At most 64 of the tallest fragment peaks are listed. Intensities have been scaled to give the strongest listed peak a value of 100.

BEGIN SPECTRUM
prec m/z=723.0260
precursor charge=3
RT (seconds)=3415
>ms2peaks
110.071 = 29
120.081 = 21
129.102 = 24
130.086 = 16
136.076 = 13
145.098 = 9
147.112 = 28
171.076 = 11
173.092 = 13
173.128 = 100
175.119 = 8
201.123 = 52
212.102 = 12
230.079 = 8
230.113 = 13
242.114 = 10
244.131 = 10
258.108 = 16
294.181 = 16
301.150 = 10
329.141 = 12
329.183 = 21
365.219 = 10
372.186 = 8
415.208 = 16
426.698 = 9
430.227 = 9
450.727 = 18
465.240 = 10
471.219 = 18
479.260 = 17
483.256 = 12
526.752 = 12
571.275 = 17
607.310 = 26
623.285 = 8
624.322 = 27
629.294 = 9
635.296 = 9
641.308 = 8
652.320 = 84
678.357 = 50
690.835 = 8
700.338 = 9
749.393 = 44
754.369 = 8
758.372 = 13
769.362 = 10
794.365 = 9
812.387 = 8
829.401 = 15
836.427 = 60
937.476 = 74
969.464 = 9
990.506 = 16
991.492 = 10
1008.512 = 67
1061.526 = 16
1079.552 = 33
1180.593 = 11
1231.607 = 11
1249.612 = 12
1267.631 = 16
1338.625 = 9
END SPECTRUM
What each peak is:
173.128 a2
937.476 y9
1008.512 y10
836.427 y8
201.123 b2
678.357 y6
749.393 y7
1079.552 y11
147.112 y1
607.310 y5
129.102 y1-H2O
120.081 F immonium
329.183 b3
479.260 y4
1267.631 y13
294.181 y2
130.086 y1-NH3
990.506 y10-H2O
258.108 int(AAN[Deamidated])
1061.526 y11-H2O
829.401 b9
230.113 int(QT)
173.092 int(TA)
758.372 b8
212.102 int(QT-H2O)
483.256 b5-H2O
1249.612 y13-H2O
1180.593 y12
301.150 int(QTA)
244.131 int(TAA)
365.219 y3
991.492 y10-NH3
969.464 b11-H2O
430.227 b4
145.098 int(TA-CO)
754.369 y16-NH3^2
812.387 b9-NH3
372.186 int(QTAA)
Proposed sequence: TVQTAAAN[Deamidated]AASTAATSAAQNAFK (confidence 90%)
Modifications: deamidation on N8
Elemental formula: C90H147N27O35
Theoretical neutral mass: 2166.0553 Da
Precursor error: +0.4 ppm
Bond coverage: 18 of 22
Protein's organism: Mus musculus
Measured neutral mass: 2166.056 Da

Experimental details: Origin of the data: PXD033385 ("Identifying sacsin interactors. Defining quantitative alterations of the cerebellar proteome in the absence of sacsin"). Organisms in this study: Homo sapiens and Mus musculus. The sample: strain: C57BL/6; material: cerebellum; genotype: wild type; extract: whole tissue lysate (8 M urea); method: Orbitrap Exploris 480. Digest: trypsin. Fragmentation = HCD.